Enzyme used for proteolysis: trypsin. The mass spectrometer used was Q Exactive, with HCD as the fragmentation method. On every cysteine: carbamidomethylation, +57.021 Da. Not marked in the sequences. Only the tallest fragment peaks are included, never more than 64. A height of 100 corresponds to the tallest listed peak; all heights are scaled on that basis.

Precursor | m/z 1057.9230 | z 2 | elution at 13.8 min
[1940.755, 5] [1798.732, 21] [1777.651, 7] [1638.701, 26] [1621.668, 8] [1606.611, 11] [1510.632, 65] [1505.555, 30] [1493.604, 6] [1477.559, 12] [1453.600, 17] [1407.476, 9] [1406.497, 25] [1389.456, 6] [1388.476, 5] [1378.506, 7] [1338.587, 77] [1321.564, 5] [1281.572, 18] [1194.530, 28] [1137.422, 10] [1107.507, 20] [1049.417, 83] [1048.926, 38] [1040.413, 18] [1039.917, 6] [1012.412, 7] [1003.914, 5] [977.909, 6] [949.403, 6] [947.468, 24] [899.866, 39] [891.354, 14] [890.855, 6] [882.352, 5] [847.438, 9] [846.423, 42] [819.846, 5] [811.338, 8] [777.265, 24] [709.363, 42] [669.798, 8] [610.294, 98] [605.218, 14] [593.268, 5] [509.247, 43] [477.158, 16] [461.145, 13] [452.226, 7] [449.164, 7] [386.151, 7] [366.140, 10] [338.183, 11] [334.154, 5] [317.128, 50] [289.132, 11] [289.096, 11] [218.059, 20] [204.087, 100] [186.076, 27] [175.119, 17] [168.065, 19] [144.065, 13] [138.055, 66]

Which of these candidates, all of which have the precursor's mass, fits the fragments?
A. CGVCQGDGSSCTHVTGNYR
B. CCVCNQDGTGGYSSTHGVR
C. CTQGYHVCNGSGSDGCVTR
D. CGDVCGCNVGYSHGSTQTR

The answer is A, CGVCQGDGSSCTHVTGNYR. Matched ions (b and y): 31 for A, 3 for B, 3 for C and 5 for D.

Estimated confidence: very high, 99%
Ion assignments:
m/z 175.119: y1
m/z 218.059: b2
m/z 289.096: int(CQ)
m/z 289.132: a3
m/z 317.128: b3
m/z 338.183: y2
m/z 449.164: a4
m/z 452.226: y3
m/z 461.145: int(CQGD)
m/z 477.158: b4
m/z 509.247: y4
m/z 593.268: y5-NH3
m/z 605.218: b5
m/z 610.294: y5
m/z 669.798: y12^2
m/z 709.363: y6
m/z 777.265: b7
m/z 811.338: y15-NH3^2
m/z 819.846: y15^2
m/z 846.423: y7
m/z 890.855: y16-H2O^2
m/z 891.354: y16-NH3^2
m/z 899.866: y16^2
m/z 947.468: y8
m/z 949.403: y17^2
m/z 977.909: y18^2
m/z 1048.926: p-H2O^2
m/z 1049.417: p-NH3^2
m/z 1107.507: y9
m/z 1194.530: y10
m/z 1281.572: y11
m/z 1321.564: y12-NH3
m/z 1338.587: y12
m/z 1388.476: b13-H2O
m/z 1389.456: b13-NH3
m/z 1406.497: b13
m/z 1453.600: y13
m/z 1477.559: a14
m/z 1493.604: y14-NH3
m/z 1505.555: b14
m/z 1510.632: y14
m/z 1606.611: b15
m/z 1621.668: y15-NH3
m/z 1638.701: y15
m/z 1777.651: b17
m/z 1798.732: y16
m/z 1940.755: b18